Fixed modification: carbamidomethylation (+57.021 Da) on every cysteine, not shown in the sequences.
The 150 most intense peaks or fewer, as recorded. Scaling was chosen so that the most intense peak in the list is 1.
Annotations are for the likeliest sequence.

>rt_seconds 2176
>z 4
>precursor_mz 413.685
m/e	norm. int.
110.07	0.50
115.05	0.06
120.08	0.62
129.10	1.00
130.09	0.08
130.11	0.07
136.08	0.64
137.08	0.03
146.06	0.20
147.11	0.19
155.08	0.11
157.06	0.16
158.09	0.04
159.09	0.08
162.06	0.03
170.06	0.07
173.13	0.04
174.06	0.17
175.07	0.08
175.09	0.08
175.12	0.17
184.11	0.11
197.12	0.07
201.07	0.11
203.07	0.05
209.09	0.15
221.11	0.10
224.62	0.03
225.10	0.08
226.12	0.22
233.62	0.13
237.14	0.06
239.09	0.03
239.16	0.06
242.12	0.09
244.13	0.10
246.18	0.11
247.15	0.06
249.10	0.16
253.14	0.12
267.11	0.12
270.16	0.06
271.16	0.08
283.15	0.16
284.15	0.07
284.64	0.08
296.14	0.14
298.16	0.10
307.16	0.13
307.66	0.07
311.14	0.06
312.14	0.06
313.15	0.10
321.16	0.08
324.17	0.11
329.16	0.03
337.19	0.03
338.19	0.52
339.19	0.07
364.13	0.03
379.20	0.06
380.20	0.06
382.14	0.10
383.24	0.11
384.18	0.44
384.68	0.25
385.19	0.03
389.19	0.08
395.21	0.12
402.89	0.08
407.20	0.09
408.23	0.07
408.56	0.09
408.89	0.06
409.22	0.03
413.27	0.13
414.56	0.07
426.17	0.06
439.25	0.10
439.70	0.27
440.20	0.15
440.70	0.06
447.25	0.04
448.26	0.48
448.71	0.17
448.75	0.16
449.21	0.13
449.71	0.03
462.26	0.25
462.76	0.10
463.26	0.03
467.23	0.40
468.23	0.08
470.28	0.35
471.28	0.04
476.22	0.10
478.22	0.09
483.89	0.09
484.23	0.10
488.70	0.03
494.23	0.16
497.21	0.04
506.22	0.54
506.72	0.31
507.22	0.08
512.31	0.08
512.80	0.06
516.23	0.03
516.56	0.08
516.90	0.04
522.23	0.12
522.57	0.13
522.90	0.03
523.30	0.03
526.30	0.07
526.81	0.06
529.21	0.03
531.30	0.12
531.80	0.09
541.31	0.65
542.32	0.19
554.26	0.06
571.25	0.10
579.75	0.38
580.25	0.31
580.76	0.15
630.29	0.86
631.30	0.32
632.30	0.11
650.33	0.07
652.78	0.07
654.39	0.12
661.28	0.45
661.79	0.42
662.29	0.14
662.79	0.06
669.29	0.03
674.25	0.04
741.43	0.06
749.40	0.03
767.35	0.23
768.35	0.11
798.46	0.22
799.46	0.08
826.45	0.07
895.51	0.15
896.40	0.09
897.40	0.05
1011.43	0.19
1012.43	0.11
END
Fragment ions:
y1: 175.12
y2: 338.19
y3: 467.23
y4: 630.29
y5: 767.35
y5²⁺: 384.18
y6: 896.40
y6²⁺: 448.71
y7: 1011.43
y7²⁺: 506.22
y8²⁺: 579.75
y9²⁺: 661.28
y10³⁺: 483.89
b2: 203.07
b4: 494.23
y1-NH3: 158.09
y2-NH3: 321.16
y6-H2O²⁺: 439.70
y7-H2O²⁺: 497.21
y9-NH3²⁺: 652.78
b3-H2O: 313.15
b4-H2O: 476.22
a2: 175.07
internal DK: 244.13
internal EH-H2O: 249.10
internal EH: 267.11
internal YF-CO: 283.15
internal YF: 311.14
internal DEH-H2O: 364.13
internal DEH: 382.14
internal DKY: 407.20
internal YFD: 426.17
internal FDEH: 529.21
internal DKYF: 554.26
imm H: 110.07
imm F: 120.08
imm Y: 136.08
imm Y iso1: 137.08
y2 iso1: 339.19
y5²⁺ iso1: 384.68
y5²⁺ iso2: 385.19
y6-H2O²⁺ iso1: 440.20
y6-H2O²⁺ iso2: 440.70
y6²⁺ iso1: 449.21
y6²⁺ iso2: 449.71
y3 iso1: 468.23
y10³⁺ iso1: 484.23
y7²⁺ iso1: 506.72
y7²⁺ iso2: 507.22
y8²⁺ iso1: 580.25
y8²⁺ iso2: 580.76
y4 iso1: 631.30
y4 iso2: 632.30
y9²⁺ iso1: 661.79
y9²⁺ iso2: 662.29
y9²⁺ iso3: 662.79
y5 iso1: 768.35
y6 iso1: 897.40
y7 iso1: 1012.43
Shortlist:
1. SDKYFDEHYEYR - 0.99
Modified residues: none; Formula: C75H98N18O25; Calculated monoisotopic mass: 1650.6951 Da; Matched intensity: 53%; Source protein: Cyclin-dependent kinases regulatory subunit 2 (CKS2, P33552); Location: 9-20; Organism: Homo sapiens; Precursor neutral mass: 1650.711 Da; Order not fixed by the main ion series: S1-D2

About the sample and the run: The sample derives from Homo sapiens. The peptide ions were fragmented by HCD.